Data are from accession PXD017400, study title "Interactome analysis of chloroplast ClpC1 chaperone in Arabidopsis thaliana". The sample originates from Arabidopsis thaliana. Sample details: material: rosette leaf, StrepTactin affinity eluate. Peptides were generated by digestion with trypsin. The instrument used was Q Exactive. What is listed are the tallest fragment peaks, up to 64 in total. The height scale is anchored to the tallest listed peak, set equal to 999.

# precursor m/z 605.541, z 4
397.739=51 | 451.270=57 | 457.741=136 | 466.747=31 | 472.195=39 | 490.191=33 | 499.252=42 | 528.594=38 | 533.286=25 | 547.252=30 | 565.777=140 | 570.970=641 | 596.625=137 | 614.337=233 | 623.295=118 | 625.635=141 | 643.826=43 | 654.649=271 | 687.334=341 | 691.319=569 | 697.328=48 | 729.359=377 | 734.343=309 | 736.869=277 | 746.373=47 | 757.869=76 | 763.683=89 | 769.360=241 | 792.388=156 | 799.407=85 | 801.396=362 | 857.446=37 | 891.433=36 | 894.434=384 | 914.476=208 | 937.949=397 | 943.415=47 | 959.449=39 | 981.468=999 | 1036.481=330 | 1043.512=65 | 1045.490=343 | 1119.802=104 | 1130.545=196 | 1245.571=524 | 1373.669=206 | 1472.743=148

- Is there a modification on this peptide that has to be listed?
  No, there is none to report.

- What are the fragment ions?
  451.270 y3 +LYR; 614.337 y4 +Y; 729.359 y5 +D; 857.446 y6 +K; 914.476 y7 +G; 457.741 y7++; 1043.512 y8 +E; 1130.545 y9 +S; 565.777 y9++; 1245.571 y10 +D; 623.295 y10++; 1373.669 y11 +K; 687.334 y11++; 1472.743 y12 +V; 736.869 y12++; 801.396 y13++ +E; 894.434 y14++ +W; 596.625 y14+++; 937.949 y15++ +S; 625.635 y15+++; 981.468 y16++ +S; 654.649 y16+++; 1045.490 y17++ +Q; 697.328 y17+++; 769.360 y19+++ +SE; 792.388 y13-H2O++; 1036.481 y17-H2O++; 490.191 int(SSWE)

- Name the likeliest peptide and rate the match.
  1) LSEQSSWEVKDSEGKDYLYR, 99%

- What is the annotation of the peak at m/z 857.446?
  The signal at m/z 857.446 corresponds to y6, namely the last 6 residues (KDYLYR), charge 1+.